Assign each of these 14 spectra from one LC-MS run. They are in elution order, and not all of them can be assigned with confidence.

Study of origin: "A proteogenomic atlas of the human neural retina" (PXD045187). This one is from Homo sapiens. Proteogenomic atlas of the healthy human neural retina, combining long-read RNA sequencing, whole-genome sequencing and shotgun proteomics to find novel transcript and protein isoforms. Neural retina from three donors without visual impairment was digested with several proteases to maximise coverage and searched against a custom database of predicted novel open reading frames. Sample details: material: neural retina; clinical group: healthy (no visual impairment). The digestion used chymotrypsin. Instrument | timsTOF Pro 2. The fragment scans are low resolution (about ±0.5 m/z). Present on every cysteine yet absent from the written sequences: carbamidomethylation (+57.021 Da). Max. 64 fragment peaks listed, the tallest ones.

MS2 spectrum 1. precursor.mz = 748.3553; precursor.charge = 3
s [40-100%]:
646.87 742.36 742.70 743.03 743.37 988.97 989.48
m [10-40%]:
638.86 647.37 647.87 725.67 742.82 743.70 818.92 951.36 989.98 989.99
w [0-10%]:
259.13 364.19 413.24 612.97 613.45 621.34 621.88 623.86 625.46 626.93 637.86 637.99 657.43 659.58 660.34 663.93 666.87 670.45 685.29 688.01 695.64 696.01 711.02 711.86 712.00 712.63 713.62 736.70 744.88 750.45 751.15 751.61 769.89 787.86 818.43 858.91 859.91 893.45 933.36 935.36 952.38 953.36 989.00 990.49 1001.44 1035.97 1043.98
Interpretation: EHPDEVEDPKNKKDAKSNY
Conf.: 90%
Matched intensity: 33%
Marked peaks: 364.19 -> b3, 413.24 -> y7^2, 646.87 -> y11^2, 742.70 -> prec-H2O^3, 818.43 -> y14^2 or b7-H2O, 933.36 -> b8-H2O, 951.36 -> b8, 952.38 -> b8 isotope, 953.36 -> y8, 988.97 -> y17^2

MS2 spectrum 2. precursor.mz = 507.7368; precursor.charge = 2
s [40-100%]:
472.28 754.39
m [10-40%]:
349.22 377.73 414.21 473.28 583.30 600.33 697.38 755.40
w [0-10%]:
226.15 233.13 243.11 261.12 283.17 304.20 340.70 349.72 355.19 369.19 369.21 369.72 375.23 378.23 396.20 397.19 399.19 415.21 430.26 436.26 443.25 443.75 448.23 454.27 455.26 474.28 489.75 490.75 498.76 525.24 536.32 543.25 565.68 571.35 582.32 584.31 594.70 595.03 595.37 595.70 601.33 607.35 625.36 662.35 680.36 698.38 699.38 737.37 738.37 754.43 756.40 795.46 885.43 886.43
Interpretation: EMGPQPRAE
Conf.: 99%
Matched intensity: 72%
Marked peaks: 233.13 -> a2, 243.11 -> b2-H2O, 349.22 -> y6^2, 375.23 -> y3, 377.73 -> y7^2, 415.21 -> b4, 443.25 -> y8^2, 454.27 -> y4-H2O, 472.28 -> y4, 473.28 -> y4 isotope, 525.24 -> b5-H2O, 583.30 -> y5-NH3, 584.31 -> y5-NH3 isotope, 600.33 -> y5, 601.33 -> y5 isotope, 697.38 -> y6, 698.38 -> y6 isotope, 737.37 -> y7-NH3, 738.37 -> y7-NH3 isotope, 754.39 -> y7, 885.43 -> y8, 886.43 -> y8 isotope

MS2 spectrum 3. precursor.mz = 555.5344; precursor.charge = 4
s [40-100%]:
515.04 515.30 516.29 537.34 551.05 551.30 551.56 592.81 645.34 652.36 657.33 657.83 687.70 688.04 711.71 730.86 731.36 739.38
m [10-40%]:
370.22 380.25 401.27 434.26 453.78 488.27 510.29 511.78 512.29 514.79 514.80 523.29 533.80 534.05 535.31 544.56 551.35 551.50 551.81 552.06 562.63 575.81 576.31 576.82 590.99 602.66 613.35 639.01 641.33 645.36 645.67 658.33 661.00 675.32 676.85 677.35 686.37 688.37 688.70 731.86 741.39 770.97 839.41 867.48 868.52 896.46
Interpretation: SAKEKSKFEDMAKSDKARY
Conf.: 99%
Matched intensity: 36%
Marked peaks: 380.25 -> b7^2, 453.78 -> b8^2, 535.31 -> y9^2, 537.34 -> y4, 551.30 -> prec-H2O^4, 575.81 -> b10^2, 592.81 -> y10^2, 613.35 -> b6-H2O, 641.33 -> b11^2, 645.34 -> y16^3, 652.36 -> y5, 657.33 -> y11^2, 676.85 -> b12^2, 688.04 -> y17^3, 711.71 -> y18^3, 730.86 -> y12^2, 739.38 -> y6, 867.48 -> y7

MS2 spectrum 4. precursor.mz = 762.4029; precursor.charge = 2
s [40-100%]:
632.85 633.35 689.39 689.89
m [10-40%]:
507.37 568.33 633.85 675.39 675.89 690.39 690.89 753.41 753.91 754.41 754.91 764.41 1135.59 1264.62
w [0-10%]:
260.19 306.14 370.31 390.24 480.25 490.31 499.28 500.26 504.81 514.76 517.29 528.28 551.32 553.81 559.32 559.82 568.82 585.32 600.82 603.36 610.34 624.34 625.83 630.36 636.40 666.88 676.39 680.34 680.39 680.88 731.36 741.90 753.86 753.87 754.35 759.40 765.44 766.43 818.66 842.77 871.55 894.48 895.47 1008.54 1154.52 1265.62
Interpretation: KKLHEEEIQELQ
Conf.: 99%
Matched intensity: 41%
Marked peaks: 260.19 -> y2, 370.31 -> b3, 490.31 -> b4-NH3, 499.28 -> y4-H2O, 500.26 -> y4-NH3, 507.37 -> b4, 517.29 -> y4, 568.33 -> b9^2, 630.36 -> y5, 632.85 -> b10^2, 636.40 -> b5, 689.39 -> b11^2 or y11-H2O^2, 753.41 -> prec-H2O^2, 759.40 -> y6, 765.44 -> b6, 894.48 -> b7, 1135.59 -> b9, 1154.52 -> y9, 1264.62 -> b10, 1265.62 -> b10 isotope

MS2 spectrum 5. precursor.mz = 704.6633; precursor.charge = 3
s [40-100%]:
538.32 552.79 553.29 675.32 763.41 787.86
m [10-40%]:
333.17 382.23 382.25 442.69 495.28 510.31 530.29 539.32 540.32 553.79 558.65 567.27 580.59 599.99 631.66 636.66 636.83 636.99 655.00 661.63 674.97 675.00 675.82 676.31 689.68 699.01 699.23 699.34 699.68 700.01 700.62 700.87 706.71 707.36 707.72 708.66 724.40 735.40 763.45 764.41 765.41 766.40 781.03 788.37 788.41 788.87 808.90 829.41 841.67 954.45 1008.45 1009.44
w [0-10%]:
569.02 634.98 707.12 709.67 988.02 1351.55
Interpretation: RLMHPQPEDPAKESYQDA
Conf.: 99%
Matched intensity: 43%
Marked peaks: 333.17 -> y3, 382.23 -> b6^2, 495.28 -> b8^2, 538.32 -> b4, 539.32 -> b4 isotope, 552.79 -> b9^2, 636.83 -> b11^2 or b16^3, 675.32 -> y12^2, 699.01 -> prec-H2O^3, 763.41 -> b6, 787.86 -> y14^2, 808.90 -> b14^2, 954.45 -> b16^2, 1008.45 -> y9, 1009.44 -> y9 isotope

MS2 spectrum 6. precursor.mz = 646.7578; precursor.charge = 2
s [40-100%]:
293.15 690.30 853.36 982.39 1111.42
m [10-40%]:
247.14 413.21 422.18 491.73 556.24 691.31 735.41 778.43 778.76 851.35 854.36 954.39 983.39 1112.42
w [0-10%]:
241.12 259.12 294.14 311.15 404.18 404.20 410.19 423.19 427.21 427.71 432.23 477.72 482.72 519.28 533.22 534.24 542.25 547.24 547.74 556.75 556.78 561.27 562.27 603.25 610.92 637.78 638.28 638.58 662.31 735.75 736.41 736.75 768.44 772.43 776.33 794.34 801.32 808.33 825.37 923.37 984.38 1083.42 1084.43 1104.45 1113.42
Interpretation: GMSREEYEEY
Conf.: 99%
Matched intensity: 66%
Marked peaks: 311.15 -> y2, 404.18 -> a4, 422.18 -> y3-H2O, 423.19 -> y3-H2O isotope, 432.23 -> b4, 491.73 -> b8^2, 533.22 -> a5, 556.24 -> b9^2, 561.27 -> b5, 603.25 -> y4, 637.78 -> prec-H2O^2, 662.31 -> a6, 690.30 -> b6, 691.31 -> b6 isotope, 825.37 -> a7, 853.36 -> b7, 854.36 -> b7 isotope, 954.39 -> a8, 982.39 -> b8, 983.39 -> b8 isotope, 1083.42 -> a9, 1104.45 -> y8, 1111.42 -> b9, 1112.42 -> b9 isotope

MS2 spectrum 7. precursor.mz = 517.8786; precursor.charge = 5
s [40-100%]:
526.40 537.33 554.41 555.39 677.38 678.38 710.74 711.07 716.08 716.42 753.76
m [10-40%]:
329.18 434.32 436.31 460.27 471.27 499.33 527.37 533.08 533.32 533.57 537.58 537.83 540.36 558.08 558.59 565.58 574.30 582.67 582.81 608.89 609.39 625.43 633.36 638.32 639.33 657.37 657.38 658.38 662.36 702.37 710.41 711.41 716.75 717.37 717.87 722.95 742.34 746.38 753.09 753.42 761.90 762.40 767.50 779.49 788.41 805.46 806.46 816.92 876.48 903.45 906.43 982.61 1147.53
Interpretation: RKVAVAAASKPHVEIRQDGDQFY
Conf.: 99%
Matched intensity: 25%
Marked peaks: 329.18 -> y2, 537.33 -> b5-NH3, 540.36 -> b11^2, 554.41 -> b5, 608.89 -> b12^2, 625.43 -> b6, 658.38 -> b13^2, 710.74 -> b20^3, 722.95 -> b14^2, 753.76 -> y12^2, 767.50 -> b8, 779.49 -> b15^2, 982.61 -> b10

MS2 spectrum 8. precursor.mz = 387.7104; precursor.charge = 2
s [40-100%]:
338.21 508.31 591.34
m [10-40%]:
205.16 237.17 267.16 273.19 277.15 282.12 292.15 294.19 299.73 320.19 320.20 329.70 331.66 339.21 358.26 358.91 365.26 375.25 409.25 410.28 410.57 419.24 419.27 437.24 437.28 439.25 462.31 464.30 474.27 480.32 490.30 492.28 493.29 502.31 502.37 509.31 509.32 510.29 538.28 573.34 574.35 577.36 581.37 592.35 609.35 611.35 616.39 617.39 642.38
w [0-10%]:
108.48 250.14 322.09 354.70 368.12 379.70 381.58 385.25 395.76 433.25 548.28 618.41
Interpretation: HVVTATF
Conf.: 70%
Alternative assignments: VHTVATF 15%
More than one peptide fits the precursor and some of the fragments.
Marked peaks for the first candidate: 237.17 -> b2, 267.16 -> y2, 320.20 -> y3-H2O, 338.21 -> y3, 419.27 -> b4-H2O, 437.28 -> b4, 439.25 -> y4, 490.30 -> b5-H2O, 508.31 -> b5, 509.31 -> b5 isotope, 538.28 -> y5, 591.34 -> b6-H2O, 592.35 -> b6-H2O isotope, 609.35 -> b6

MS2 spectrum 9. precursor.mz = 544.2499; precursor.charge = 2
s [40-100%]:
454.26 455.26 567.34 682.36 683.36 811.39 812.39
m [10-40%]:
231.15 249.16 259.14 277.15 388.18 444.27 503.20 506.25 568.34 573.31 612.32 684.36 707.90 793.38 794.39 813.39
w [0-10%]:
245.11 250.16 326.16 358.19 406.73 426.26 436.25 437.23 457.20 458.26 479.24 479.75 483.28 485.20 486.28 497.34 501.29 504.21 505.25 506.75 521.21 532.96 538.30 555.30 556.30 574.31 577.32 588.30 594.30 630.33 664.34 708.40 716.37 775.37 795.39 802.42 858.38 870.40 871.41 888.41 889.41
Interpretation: EFEDIKSGY
Conf.: 99%
Matched intensity: 64%
Marked peaks: 249.16 -> a2, 259.14 -> b2-H2O, 277.15 -> b2, 326.16 -> y3, 388.18 -> b3-H2O, 436.25 -> y4-H2O, 454.26 -> y4, 455.26 -> y4 isotope, 479.75 -> y8^2, 503.20 -> b4-H2O, 504.21 -> b4-H2O isotope, 521.21 -> b4, 567.34 -> y5, 568.34 -> y5 isotope, 664.34 -> y6-H2O, 682.36 -> y6, 683.36 -> y6 isotope, 811.39 -> y7, 812.39 -> y7 isotope, 888.41 -> b8-H2O

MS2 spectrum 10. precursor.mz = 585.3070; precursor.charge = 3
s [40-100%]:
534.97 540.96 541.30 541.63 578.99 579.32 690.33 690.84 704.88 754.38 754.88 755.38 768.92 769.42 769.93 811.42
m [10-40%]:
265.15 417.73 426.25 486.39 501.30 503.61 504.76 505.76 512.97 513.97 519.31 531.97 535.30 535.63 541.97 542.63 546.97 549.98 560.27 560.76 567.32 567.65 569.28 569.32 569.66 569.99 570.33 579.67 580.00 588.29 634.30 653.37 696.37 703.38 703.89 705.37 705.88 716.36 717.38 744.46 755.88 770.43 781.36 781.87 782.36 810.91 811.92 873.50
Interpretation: SEKEDKYEEEIKLL selected as M+1
Conf.: 90%
Matched intensity: 25%
Marked peaks: 486.39 -> y4, 560.76 -> b9-H2O^2, 569.99 -> b9^2, 578.99 -> prec-H2O^3, 634.30 -> b10^2, 690.84 -> b11^2, 704.88 -> y11^2, 744.46 -> y6, 754.88 -> b12^2, 768.92 -> y12^2, 811.42 -> b13^2, 873.50 -> y7

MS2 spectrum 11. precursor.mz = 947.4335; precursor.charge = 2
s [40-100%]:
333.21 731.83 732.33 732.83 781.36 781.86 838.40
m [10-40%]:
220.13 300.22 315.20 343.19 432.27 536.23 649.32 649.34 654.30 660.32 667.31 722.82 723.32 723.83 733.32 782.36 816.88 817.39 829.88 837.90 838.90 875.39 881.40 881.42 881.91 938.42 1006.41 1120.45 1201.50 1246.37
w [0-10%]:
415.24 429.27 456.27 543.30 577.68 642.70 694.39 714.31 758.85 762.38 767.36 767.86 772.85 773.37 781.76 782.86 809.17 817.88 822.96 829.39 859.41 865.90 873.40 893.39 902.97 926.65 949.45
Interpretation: QTGSGTQTNMNVNEVISN
Conf.: 90%
Matched intensity: 16%
Marked peaks: 220.13 -> y2, 315.20 -> y3-H2O, 333.21 -> y3, 415.24 -> y4-NH3, 432.27 -> y4, 543.30 -> y5-H2O, 660.32 -> b7, 875.39 -> b9, 938.42 -> prec-H2O^2, 1006.41 -> b10, 1120.45 -> b11, 1201.50 -> b12-H2O

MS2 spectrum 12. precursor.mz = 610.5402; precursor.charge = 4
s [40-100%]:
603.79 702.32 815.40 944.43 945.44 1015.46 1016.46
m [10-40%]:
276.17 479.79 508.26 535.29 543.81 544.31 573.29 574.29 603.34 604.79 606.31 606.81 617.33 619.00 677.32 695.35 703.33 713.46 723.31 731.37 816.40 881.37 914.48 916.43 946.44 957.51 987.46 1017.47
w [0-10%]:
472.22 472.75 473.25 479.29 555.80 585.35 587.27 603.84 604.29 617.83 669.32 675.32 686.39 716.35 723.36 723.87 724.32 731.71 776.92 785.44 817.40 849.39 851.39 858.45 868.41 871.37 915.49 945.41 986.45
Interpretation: KLRFPAEDEFPDLSAHNNHMA
Conf.: 90%
Matched intensity: 17%
Marked peaks: 472.22 -> y4, 479.29 -> b8^2, 573.29 -> b15^3, 603.79 -> y11^2, 606.31 -> prec-H2O^4, 617.33 -> b10^2, 677.32 -> y12^2, 713.46 -> b6, 723.31 -> y6, 881.37 -> y8, 957.51 -> b8

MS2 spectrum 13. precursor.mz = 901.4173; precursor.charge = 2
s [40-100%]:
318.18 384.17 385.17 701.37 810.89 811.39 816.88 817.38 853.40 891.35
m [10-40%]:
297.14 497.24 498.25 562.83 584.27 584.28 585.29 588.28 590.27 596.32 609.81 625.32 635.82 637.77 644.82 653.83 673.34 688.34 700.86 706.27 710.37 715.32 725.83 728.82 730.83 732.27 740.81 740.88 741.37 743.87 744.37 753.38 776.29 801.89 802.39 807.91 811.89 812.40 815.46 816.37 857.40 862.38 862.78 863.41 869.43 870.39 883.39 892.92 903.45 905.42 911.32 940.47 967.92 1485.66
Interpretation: AVM(+15.99)PDGQFKDISLSDY
Conf.: 99%
Matched intensity: 26%
Marked peaks: 297.14 -> y2, 318.18 -> b3, 384.17 -> y3, 497.24 -> y4, 584.28 -> y5, 609.81 -> b11^2, 715.32 -> b7, 753.38 -> b14^2, 810.89 -> b15^2, 812.40 -> y7, 816.37 -> y14^2, 862.38 -> b8, 940.47 -> y8

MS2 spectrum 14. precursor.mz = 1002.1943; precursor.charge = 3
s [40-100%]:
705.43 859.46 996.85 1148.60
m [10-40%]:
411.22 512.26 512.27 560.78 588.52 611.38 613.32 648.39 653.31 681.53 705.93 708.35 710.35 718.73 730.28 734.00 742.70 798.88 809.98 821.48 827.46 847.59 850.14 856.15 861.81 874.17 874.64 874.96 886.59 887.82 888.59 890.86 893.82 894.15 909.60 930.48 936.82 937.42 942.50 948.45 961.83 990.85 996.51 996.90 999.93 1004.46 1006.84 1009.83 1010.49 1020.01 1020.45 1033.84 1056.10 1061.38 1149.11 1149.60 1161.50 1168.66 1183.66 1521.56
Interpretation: KGVQGIIVVNTEGIPIKSTMDNPTTTQY
Conf.: 90%
Matched intensity: 24%
Marked peaks: 411.22 -> y3, 512.26 -> y4, 613.32 -> y5, 648.39 -> b13^2, 710.35 -> y6, 798.88 -> y14^2, 809.98 -> b16^2, 874.17 -> b17^2, 948.45 -> y17^2, 996.51 -> prec-H2O^3, 1033.84 -> b20^2, 1056.10 -> y19^2, 1148.60 -> b22^2